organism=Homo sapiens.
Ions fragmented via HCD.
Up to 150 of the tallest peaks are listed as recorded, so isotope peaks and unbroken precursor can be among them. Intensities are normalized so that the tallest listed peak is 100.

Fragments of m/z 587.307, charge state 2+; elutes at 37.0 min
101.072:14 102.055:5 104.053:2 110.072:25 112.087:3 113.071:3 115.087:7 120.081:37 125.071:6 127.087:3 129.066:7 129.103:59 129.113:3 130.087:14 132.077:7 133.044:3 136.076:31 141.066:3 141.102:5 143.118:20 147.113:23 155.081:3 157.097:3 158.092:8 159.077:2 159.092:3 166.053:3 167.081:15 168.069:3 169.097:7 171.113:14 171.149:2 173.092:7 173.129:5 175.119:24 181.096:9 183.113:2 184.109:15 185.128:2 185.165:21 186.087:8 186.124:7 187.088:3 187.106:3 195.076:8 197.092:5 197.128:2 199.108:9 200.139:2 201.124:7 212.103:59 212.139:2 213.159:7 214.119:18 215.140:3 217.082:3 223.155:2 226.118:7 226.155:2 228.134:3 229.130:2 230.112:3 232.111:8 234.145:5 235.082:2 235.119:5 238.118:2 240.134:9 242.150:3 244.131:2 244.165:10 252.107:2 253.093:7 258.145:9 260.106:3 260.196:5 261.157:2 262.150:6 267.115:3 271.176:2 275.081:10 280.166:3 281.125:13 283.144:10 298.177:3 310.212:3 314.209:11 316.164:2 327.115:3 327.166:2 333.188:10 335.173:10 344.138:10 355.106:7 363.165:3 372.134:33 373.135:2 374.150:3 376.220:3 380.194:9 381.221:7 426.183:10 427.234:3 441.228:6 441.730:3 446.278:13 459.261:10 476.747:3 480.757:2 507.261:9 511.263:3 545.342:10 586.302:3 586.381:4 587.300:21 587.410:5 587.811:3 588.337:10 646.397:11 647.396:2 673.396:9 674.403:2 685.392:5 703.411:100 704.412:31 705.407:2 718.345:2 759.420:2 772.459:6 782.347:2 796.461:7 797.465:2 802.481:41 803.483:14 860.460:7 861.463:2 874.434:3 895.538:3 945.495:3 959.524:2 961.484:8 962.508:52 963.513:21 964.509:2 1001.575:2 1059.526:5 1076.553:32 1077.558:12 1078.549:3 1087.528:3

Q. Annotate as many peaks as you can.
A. {"112.087": "imm R-NH3", "129.113": "imm R", "133.044": "imm C(cam)", "158.092": "y(1)-NH3", "175.119": "y(1)", "184.109": "a(2)", "195.076": "b(2)-NH3", "212.103": "b(2)", "240.134": "int VGT-H2O", "258.145": "int VGT", "262.150": "y(2)", "314.209": "int TVL", "316.164": "y(3)-NH3", "333.188": "y(3)", "344.138": "a(3)", "355.106": "b(3)-NH3", "372.134": "b(3)", "373.135": "b(3) isotope", "374.150": "int NC(cam)V", "446.278": "y(4)", "545.342": "y(5)", "703.411": "y(7)", "704.412": "y(7) isotope", "802.481": "y(8)", "803.483": "y(8) isotope", "962.508": "y(9)", "963.513": "y(9) isotope", "964.509": "y(9) 2nd isotope", "1059.526": "y(10)-NH3", "1076.553": "y(10)", "1077.558": "y(10) isotope"}

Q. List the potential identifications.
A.
1. PNC(cam)VGTVLASR: 99%

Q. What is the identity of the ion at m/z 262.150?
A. The peak at m/z 262.150 is assigned to y(2), which represents the last 2 residues (SR), charge 1+.

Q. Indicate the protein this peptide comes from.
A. DAZ-associated protein 1 (DAZAP1, Q96EP5), residues 61 to 71.

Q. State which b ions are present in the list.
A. b2 and b3.